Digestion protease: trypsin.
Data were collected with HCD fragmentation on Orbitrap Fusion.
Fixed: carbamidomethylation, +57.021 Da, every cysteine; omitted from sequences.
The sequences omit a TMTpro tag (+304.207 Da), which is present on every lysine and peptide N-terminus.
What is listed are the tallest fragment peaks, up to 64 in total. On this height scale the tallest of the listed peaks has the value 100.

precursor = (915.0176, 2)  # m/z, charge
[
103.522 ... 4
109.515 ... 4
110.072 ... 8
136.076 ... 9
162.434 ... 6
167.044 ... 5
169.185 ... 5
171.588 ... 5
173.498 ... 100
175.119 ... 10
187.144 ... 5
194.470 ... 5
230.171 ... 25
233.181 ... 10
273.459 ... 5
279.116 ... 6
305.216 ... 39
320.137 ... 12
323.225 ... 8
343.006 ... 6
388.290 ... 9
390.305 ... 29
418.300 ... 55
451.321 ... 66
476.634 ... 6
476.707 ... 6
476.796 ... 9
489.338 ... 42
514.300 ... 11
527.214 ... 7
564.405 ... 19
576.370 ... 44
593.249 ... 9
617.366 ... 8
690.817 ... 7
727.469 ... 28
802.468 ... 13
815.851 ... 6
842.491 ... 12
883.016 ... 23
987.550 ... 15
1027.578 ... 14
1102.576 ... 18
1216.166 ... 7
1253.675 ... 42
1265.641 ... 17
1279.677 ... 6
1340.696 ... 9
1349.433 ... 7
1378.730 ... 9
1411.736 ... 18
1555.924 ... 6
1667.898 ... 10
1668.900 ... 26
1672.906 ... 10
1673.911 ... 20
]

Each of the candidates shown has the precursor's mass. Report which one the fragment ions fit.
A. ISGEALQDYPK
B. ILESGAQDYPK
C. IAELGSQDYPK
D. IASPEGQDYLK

Pick D, IASPEGQDYLK. Count the b and y ions that match: 4 for A, 4 for B, 6 for C and 17 for D.

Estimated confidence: 99%
Peak annotations: 451.321: y1; 564.405: y2; 727.469: y3; 842.491: y4; 1027.578: y6; 514.300: y6 2+; 1253.675: y8; 1340.696: y9; 1411.736: y10; 418.300: b1; 489.338: b2; 576.370: b3; 802.468: b5; 987.550: b7; 1102.576: b8; 1265.641: b9; 1378.730: b10; 390.305: a1; 527.214: PEGQD internal; 136.076: imm(Y); 305.216: whole tag